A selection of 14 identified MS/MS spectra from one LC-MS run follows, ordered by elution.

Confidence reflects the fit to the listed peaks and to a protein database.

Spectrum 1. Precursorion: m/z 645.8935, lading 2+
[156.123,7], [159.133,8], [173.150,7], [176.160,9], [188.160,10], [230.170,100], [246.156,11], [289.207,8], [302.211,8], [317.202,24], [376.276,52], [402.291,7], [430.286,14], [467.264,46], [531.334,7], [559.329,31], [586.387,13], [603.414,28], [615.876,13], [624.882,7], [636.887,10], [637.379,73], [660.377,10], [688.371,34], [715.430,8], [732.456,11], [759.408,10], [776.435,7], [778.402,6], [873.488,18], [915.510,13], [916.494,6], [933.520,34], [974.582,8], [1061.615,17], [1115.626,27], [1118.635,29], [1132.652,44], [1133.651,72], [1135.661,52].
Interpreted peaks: 376.276 y1 +K(tmt); 603.414 y3 +AR; 732.456 y4 +E; 974.582 y6 +LE; 317.202 b1 +(tmt)-S; 430.286 b2 +L; 559.329 b3 +E; 688.371 b4 +E; 759.408 b5 +A; 915.510 b6 +R; 586.387 y3-NH3; 715.430 y4-NH3; 289.207 a1; 402.291 a2; 531.334 a3; 660.377 a4; 636.887 prec-H2O++; 637.379 prec-NH3++; 230.170 intact tag
Best hit: (tmt)-SLEEARK(tmt)
Reliability: 99%
PTMs: a TMT 6/10/11-plex tag on the N-terminus and a TMT 6/10/11-plex tag on K7
Molecular formula: C50[13C]8H101N13[15N]2O17
Bonds covered: 6 of 6

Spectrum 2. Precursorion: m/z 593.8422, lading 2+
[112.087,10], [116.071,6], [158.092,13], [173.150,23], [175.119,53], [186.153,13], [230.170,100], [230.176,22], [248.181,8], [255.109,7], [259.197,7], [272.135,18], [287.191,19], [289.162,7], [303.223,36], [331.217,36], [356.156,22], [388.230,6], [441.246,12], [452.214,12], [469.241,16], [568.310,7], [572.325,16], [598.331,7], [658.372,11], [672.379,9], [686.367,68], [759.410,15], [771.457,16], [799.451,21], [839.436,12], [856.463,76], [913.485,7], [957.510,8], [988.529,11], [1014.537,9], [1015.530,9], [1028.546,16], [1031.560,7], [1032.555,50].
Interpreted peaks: 175.119 y1 +R; 289.162 y2 +N; 388.230 y3 +V; 672.379 y6 +GNL; 759.410 y7 +S; 856.463 y8 +P; 331.217 b1 +(tmt)-T; 572.325 b4 +PSG; 686.367 b5 +N; 799.451 b6 +L; 158.092 y1-NH3; 272.135 y2-NH3; 598.331 y5-NH3; 839.436 y8-NH3; 303.223 a1; 658.372 a5; 771.457 a6; 356.156 internal-PSGN; 441.246 internal-NLVN; 469.241 internal-PSGNL; 568.310 internal-PSGNLV; 112.087 imm R-NH3; 230.170 intact tag
Best hit: (tmt)-TPSGNLVNR
Reliability: 99%
PTMs: a TMT 6/10/11-plex tag on the N-terminus
Molecular formula: C47[13C]4H88N15[15N]O16
Bonds covered: 8 of 8
Protein match: Multidrug resistance-associated protein 1 (ABCC1, P33527)
Residues: 1067-1075

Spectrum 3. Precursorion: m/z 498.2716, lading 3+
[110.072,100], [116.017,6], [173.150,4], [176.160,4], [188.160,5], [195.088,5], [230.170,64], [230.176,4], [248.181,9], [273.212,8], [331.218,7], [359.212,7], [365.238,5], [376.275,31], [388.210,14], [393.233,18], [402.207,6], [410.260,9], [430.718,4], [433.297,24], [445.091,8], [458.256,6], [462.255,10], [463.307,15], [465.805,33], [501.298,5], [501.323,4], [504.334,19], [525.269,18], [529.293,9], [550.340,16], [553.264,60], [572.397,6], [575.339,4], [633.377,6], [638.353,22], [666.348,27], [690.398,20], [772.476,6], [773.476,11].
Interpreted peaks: 376.275 y1 +K(tmt); 433.297 y2 +G; 504.334 y3 +A; 633.377 y4 +E; 690.398 y5 +G; 393.233 b1 +(tmt)-Y; 553.264 b2 +C(cam); 666.348 b3 +L; 402.207 b4++ +H; 430.718 b5++ +G; 365.238 a1; 525.269 a2; 638.353 a3; 195.088 internal-HG; 110.072 imm H; 230.170 intact tag
Best hit: (tmt)-YC(cam)LHGEAGK(tmt)
Reliability: 99%
PTMs: a TMT 6/10/11-plex tag on the N-terminus, carbamidomethylation on C2 and a TMT 6/10/11-plex tag on K9
Molecular formula: C60[13C]8H107N15[15N]2O18S
Bonds covered: 8 of 8
Protein match: Sister chromatid cohesion protein PDS5 homolog A (PDS5A, Q29RF7)
Residues: 429-437

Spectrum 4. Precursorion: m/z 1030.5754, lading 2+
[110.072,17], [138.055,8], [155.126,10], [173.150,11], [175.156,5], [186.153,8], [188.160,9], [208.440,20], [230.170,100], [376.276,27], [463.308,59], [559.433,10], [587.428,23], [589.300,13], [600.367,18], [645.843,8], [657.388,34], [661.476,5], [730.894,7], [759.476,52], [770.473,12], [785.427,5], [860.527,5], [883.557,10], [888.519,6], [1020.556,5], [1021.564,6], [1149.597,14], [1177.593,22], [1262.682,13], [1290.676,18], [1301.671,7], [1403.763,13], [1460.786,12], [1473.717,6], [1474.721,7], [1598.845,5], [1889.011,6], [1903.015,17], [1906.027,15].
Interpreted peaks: 376.276 y1 +K(tmt); 463.308 y2 +S; 600.367 y3 +H; 657.388 y4 +G; 770.473 y5 +L; 883.557 y6 +L; 1301.671 y9 +EC(cam)E; 1473.717 y11 +GD; 587.428 b1 +(tmt)-K(tmt); 759.476 b3 +GD; 888.519 b4 +E; 1177.593 b6 +C(cam)E; 589.300 b6++; 1290.676 b7 +L; 645.843 b7++; 1403.763 b8 +L; 1460.786 b9 +G; 730.894 b9++; 559.433 a1; 860.527 a4; 1149.597 a6; 1262.682 a7; 1021.564 prec-H2O++; 110.072 imm H; 230.170 intact tag; 1474.721 y11 13C
Best hit: (tmt)-K(tmt)GDEC(cam)ELLGHSK(tmt)
Reliability: 99%
PTMs: a TMT 6/10/11-plex tag on the N-terminus, a TMT 6/10/11-plex tag on K1, carbamidomethylation on C5 and a TMT 6/10/11-plex tag on K12
Molecular formula: C80[13C]12H153N20[15N]3O27S
Bonds covered: 9 of 11
Protein match: Elongation factor Tu, mitochondrial (TUFM, P49411)
Residues: 289-300

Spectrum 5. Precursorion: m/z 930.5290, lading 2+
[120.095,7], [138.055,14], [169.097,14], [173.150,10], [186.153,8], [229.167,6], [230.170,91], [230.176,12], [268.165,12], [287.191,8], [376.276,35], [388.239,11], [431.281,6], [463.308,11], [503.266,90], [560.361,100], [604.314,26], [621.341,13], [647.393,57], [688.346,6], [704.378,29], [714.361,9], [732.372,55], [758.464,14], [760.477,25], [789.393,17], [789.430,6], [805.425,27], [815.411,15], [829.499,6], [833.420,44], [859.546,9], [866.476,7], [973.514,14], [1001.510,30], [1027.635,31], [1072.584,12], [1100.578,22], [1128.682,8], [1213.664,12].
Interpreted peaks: 376.276 y1 +K(tmt); 463.308 y2 +S; 560.361 y3 +P; 647.393 y4 +S; 760.477 y5 +L; 859.546 y6 +V; 1027.635 y8 +PA; 1128.682 y9 +T; 287.191 b1 +(tmt)-G; 388.239 b2 +T; 503.266 b3 +D; 604.314 b4 +T; 732.372 b5 +Q; 833.420 b6 +T; 1001.510 b8 +PA; 1100.578 b9 +V; 1213.664 b10 +L; 714.361 b5-H2O; 815.411 b6-H2O; 704.378 a5; 805.425 a6; 973.514 a8; 1072.584 a9; 169.097 internal-PA; 268.165 internal-PAV; 230.170 intact tag
Best hit: (tmt)-GTDTQTPAVLSPSK(tmt)
Reliability: 99%
PTMs: a TMT 6/10/11-plex tag on the N-terminus and a TMT 6/10/11-plex tag on K14
Molecular formula: C75[13C]8H140N18[15N]2O27
Bonds covered: 12 of 13
Protein match: 28S rRNA (cytosine(4447)-C(5))-methyltransferase (NOP2, P46087)
Residues: 722-735

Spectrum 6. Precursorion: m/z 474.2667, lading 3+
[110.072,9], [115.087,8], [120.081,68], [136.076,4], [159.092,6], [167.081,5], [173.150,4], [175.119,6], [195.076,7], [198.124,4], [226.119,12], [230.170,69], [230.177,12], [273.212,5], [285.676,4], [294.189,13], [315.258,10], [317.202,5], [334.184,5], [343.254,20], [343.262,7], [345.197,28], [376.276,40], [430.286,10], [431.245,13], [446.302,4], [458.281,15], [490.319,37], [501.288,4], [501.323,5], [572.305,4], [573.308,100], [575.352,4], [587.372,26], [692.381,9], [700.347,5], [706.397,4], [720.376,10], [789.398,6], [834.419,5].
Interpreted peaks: 376.276 y1 +K(tmt); 490.319 y2 +N; 587.372 y3 +P; 294.189 y3++; 345.197 b1 +(tmt)-D; 458.281 b2 +L; 573.308 b3 +D; 720.376 b4 +F; 834.419 b5 +N; 285.676 y3-NH3++; 317.202 a1; 430.286 a2; 692.381 a4; 120.081 imm F; 230.170 intact tag
Best hit: (tmt)-DLDFNPNK(tmt)
Reliability: 99%
PTMs: a TMT 6/10/11-plex tag on the N-terminus and a TMT 6/10/11-plex tag on K8
Molecular formula: C58[13C]8H103N13[15N]2O19
Bonds covered: 7 of 7
Protein match: EARP and GARP complex-interacting protein 1 (EIPR1, Q53HC9)
Residues: 233-240

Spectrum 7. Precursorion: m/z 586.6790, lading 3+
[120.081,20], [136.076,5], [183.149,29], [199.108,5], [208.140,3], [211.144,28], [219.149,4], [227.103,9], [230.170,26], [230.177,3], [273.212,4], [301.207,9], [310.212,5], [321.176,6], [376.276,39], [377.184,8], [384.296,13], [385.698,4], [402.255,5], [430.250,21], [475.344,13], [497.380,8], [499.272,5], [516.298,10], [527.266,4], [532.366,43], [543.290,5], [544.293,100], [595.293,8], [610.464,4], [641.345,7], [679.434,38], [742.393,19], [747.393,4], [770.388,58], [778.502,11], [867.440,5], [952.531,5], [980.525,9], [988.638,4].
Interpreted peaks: 376.276 y1 +K(tmt); 475.344 y2 +V; 532.366 y3 +G; 679.434 y4 +F; 778.502 y5 +V; 988.638 y7 +PL; 301.207 b1 +(tmt)-A; 430.250 b2 +E; 544.293 b3 +N; 641.345 b4 +P; 770.388 b5 +E; 867.440 b6 +P; 980.525 b7 +L; 527.266 b3-NH3; 273.212 a1; 402.255 a2; 516.298 a3; 742.393 a5; 952.531 a7; 183.149 internal-PL-CO; 199.108 internal-PE-CO; 211.144 internal-PL; 227.103 internal-PE; 310.212 internal-PLV; 120.081 imm F; 230.170 intact tag
Best hit: (tmt)-AENPEPLVFGVK(tmt)
Reliability: 99%
PTMs: a TMT 6/10/11-plex tag on the N-terminus and a TMT 6/10/11-plex tag on K12
Molecular formula: C76[13C]8H134N16[15N]2O22
Bonds covered: 11 of 11
Protein match: Cadherin-17 (CDH17, Q12864)
Residues: 533-544

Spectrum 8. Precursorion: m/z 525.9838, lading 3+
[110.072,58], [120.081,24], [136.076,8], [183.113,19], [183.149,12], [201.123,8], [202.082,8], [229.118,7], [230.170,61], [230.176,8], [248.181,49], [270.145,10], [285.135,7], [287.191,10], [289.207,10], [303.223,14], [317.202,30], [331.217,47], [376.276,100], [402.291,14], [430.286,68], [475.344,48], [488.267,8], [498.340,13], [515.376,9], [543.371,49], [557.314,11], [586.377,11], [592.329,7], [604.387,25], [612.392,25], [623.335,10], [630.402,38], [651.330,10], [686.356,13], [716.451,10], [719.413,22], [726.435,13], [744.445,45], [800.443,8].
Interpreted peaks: 376.276 y1 +K(tmt); 475.344 y2 +V; 604.387 y3 +E; 719.413 y4 +D; 317.202 b1 +(tmt)-S; 430.286 b2 +L; 543.371 b3 +L; 630.402 b4 +S; 744.445 b5 +N; 586.377 y3-H2O; 612.392 b4-H2O; 726.435 b5-H2O; 289.207 a1; 402.291 a2; 515.376 a3; 716.451 a5; 183.113 internal-LS-H2O; 201.123 internal-LS; 202.082 internal-SN; 229.118 internal-LD; 230.170 intact tag
Best hit: (tmt)-SLLSNLDEVK(tmt)
Reliability: 99%
PTMs: a TMT 6/10/11-plex tag on the N-terminus and a TMT 6/10/11-plex tag on K10
Molecular formula: C64[13C]8H124N14[15N]2O22
Bonds covered: 9 of 9
Protein match: Programmed cell death 6-interacting protein (PDCD6IP, Q8WUM4)
Residues: 554-563

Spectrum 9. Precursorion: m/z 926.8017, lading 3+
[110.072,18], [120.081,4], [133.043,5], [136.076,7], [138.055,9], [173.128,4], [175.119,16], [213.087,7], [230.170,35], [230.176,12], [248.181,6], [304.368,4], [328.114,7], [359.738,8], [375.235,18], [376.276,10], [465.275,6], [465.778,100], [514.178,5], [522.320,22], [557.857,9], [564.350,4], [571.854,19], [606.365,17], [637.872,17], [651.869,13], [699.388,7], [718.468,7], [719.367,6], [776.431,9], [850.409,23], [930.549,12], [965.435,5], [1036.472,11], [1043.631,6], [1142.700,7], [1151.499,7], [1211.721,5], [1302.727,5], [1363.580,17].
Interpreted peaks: 175.119 y1 +R; 375.235 y3 +SL; 719.367 y7; 850.409 y8 +M; 965.435 y9 +D; 1036.472 y10 +A; 1151.499 y11 +D; 1363.580 y13 +PD; 718.468 b2 +(tmt)-MK(tmt); 359.738 b2++; 930.549 b4 +PD; 465.778 b4++; 1043.631 b5 +I; 522.320 b5++; 1142.700 b6 +V; 571.854 b6++; 1302.727 b7 +C(cam); 651.869 b7++; 213.087 internal-PD; 328.114 internal-PDD; 514.178 internal-PDDAD; 133.043 imm C(cam); 230.170 intact tag
Best hit: (tmt)-MK(tmt)PDIVC(cam)IPDDADMGTADSLR
Reliability: 99%
PTMs: a TMT 6/10/11-plex tag on the N-terminus, a TMT 6/10/11-plex tag on K2 and carbamidomethylation on C7
Molecular formula: C111[13C]8H198N28[15N]2O39S3
Bonds covered: 13 of 20
Protein match: Translation initiation factor eIF2B subunit gamma (EIF2B3, Q9NR50)
Residues: 71-91

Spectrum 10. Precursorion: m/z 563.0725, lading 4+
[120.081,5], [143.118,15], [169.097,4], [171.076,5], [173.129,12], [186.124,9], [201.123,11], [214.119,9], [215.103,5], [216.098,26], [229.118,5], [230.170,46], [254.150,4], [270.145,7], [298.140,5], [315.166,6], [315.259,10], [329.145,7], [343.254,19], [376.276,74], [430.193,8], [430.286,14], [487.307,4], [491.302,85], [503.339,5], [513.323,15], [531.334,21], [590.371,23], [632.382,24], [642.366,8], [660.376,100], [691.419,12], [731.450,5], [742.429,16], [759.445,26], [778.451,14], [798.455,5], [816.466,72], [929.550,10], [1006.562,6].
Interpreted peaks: 376.276 y1 +K(tmt); 491.302 y2 +D; 590.371 y3 +V; 691.419 y4 +T; 778.451 y5 +S; 1006.562 y7 +DL; 343.254 b1 +(tmt)-I; 430.286 b2 +S; 531.334 b3 +T; 660.376 b4 +E; 759.445 b5 +V; 816.466 b6 +G; 929.550 b7 +I; 513.323 b3-H2O; 642.366 b4-H2O; 798.455 b6-H2O; 315.259 a1; 503.339 a3; 632.382 a4; 731.450 a5; 173.129 internal-LS-CO; 186.124 internal-NV-CO; 201.123 internal-LS; 214.119 internal-NV; 215.103 internal-VD; 216.098 internal-TN; 229.118 internal-EV; 315.166 internal-TNV; 329.145 internal-NVD; 430.193 internal-TNVD; 230.170 intact tag
Best hit: (tmt)-ISTEVGITNVDLSTVDK(tmt)
Reliability: 99%
PTMs: a TMT 6/10/11-plex tag on the N-terminus and a TMT 6/10/11-plex tag on K17
Molecular formula: C92[13C]8H171N21[15N]2O34
Bonds covered: 13 of 16
Protein match: Dolichyl-diphosphooligosaccharide--protein glycosyltransferase subunit 2 (RPN2, P04844)
Residues: 369-385

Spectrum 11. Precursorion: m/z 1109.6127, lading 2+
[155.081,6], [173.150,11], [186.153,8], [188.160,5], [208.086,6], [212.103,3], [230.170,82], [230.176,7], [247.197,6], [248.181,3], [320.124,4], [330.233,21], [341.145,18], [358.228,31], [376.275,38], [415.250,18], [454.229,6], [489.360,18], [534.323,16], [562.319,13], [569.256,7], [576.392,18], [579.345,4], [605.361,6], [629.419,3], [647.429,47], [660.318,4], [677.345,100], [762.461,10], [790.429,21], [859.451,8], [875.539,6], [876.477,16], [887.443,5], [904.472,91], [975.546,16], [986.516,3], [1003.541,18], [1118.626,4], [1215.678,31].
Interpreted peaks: 376.275 y1 +K(tmt); 489.360 y2 +L; 576.392 y3 +S; 647.429 y4 +A; 762.461 y5 +D; 875.539 y6 +I; 1118.626 y9 +GGE; 1215.678 y10 +P; 358.228 b1 +(tmt)-Q; 415.250 b2 +G; 562.319 b3 +F; 677.345 b4 +D; 790.429 b5 +L; 904.472 b6 +N; 1003.541 b7 +V; 629.419 y4-H2O; 660.318 b4-NH3; 887.443 b6-NH3; 986.516 b7-NH3; 330.233 a1; 534.323 a3; 876.477 a6; 975.546 a7; 155.081 internal-PG; 212.103 internal-PGG; 320.124 internal-GFD; 341.145 internal-PGGE; 454.229 internal-PGGEI; 569.256 internal-PGGEID; 230.170 intact tag
Best hit: (tmt)-QGFDLNVPGGEIDASLK(tmt)
Reliability: 99%
PTMs: a TMT 6/10/11-plex tag on the N-terminus and a TMT 6/10/11-plex tag on K17
Molecular formula: C93[13C]8H162N22[15N]2O31
Bonds covered: 14 of 16
Protein match: Neuroblast differentiation-associated protein AHNAK (AHNAK, Q09666)
Residues: 5040-5056

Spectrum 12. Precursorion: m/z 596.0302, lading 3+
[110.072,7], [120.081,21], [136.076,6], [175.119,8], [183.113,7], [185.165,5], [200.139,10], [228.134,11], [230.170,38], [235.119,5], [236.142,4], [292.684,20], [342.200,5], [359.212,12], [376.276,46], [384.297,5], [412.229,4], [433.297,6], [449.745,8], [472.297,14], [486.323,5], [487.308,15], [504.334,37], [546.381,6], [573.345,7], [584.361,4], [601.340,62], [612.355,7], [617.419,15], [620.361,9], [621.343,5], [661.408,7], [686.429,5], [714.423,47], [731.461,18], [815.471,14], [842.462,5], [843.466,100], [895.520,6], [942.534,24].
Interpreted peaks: 376.276 y1 +K(tmt); 504.334 y2 +Q; 617.419 y3 +L; 731.461 y4 +N; 359.212 b1 +(tmt)-E; 472.297 b2 +L; 601.340 b3 +E; 714.423 b4 +L; 843.466 b5 +E; 942.534 b6 +V; 486.323 y2-H2O; 487.308 y2-NH3; 573.345 a3; 686.429 a4; 815.471 a5; 200.139 internal-IN-CO; 228.134 internal-IN; 342.200 internal-LEV; 230.170 intact tag
Best hit: (tmt)-ELELEVINLQK(tmt)
Reliability: 99%
PTMs: a TMT 6/10/11-plex tag on the N-terminus and a TMT 6/10/11-plex tag on K11
Molecular formula: C75[13C]8H142N16[15N]2O24
Bonds covered: 10 of 10
Protein match: Chromosome-associated kinesin KIF4A (KIF4A, O95239)
Residues: 563-573

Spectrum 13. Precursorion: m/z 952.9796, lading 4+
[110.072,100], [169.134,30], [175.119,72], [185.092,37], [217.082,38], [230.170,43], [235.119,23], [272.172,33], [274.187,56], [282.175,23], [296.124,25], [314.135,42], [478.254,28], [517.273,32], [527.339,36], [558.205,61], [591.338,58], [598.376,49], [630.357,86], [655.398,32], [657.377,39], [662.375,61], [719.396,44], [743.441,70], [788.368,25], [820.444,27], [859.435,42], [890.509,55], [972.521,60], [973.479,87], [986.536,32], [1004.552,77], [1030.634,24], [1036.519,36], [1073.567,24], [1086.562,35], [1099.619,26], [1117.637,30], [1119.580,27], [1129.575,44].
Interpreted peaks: 175.119 y1 +R; 274.187 y2 +V; 517.273 y4 +NE; 630.357 y5 +L; 743.441 y6 +I; 890.509 y7 +F; 1004.552 y8 +N; 1117.637 y9 +I; 478.254 b2 +(tmt)-M(ox)T; 591.338 b3 +I; 662.375 b4 +A; 719.396 b5 +G; 820.444 b6 +T; 1036.519 b8 +TD; 986.536 y8-H2O; 1099.619 y9-H2O; 527.339 b3-CH4SO; 598.376 b4-CH4SO; 655.398 b5-CH4SO; 972.521 b8-CH4SO; 1073.567 b9-CH4SO; 185.092 internal-PS; 217.082 internal-TD; 235.119 internal-HP; 296.124 internal-DTP-H2O; 314.135 internal-DTP; 558.205 internal-PSEED; 110.072 imm H; 230.170 intact tag
Best hit: (tmt)-M(ox)TIAGTTDTPTDVTHHPIPSEEDINFILNEVR
Reliability: 90%
PTMs: a TMT 6/10/11-plex tag on the N-terminus and oxidation on M1
Molecular formula: C162[13C]4H263N42[15N]O57S
Bonds covered: 14 of 31
Protein match: Glycerol-3-phosphate dehydrogenase, mitochondrial (GPD2, P43304)
Residues: 349-380

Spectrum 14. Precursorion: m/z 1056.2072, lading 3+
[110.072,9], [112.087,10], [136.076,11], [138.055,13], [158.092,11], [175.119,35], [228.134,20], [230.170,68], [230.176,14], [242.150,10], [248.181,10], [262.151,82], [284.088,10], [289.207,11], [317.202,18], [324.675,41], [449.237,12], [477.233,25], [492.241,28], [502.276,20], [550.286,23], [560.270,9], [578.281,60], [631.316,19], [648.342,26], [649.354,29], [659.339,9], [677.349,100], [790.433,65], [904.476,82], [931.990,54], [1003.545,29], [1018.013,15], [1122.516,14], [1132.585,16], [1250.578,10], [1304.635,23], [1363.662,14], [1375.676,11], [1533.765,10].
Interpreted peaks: 175.119 y1 +R; 262.151 y2 +S; 492.241 y4 +TE; 648.342 y5 +R; 324.675 y5++; 931.990 y17++; 1018.013 y19++ +GD; 317.202 b1 +(tmt)-S; 477.233 b2 +C(cam); 578.281 b3 +T; 677.349 b4 +V; 790.433 b5 +L; 904.476 b6 +N; 1003.545 b7 +V; 1132.585 b8 +E; 1304.635 b10 +GD; 1375.676 b11 +A; 158.092 y1-NH3; 631.316 y5-NH3; 1122.516 y9-NH3; 1250.578 y10-NH3; 1363.662 y11-NH3; 1533.765 y13-NH3; 560.270 b3-H2O; 659.339 b4-H2O; 289.207 a1; 449.237 a2; 550.286 a3; 649.354 a4; 228.134 internal-LN; 242.150 internal-LQ; 112.087 imm R-NH3; 136.076 imm Y; 230.170 intact tag
Best hit: (tmt)-SC(cam)TVLNVEGDALGAGLLQNYVDRTESR
Reliability: 99%
PTMs: a TMT 6/10/11-plex tag on the N-terminus and carbamidomethylation on C2
Molecular formula: C130[13C]4H221N38[15N]O47S
Bonds covered: 14 of 26
Protein match: Neutral amino acid transporter B(0) (SLC1A5, Q15758)
Residues: 466-492

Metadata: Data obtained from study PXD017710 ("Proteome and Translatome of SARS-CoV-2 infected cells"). Sample source (organism): Homo sapiens. Conditions of this sample: run type: fraction series; material: cells; fraction: 4. The sample was digested using trypsin. Recorded with HCD fragmentation (instrument: Q Exactive HF).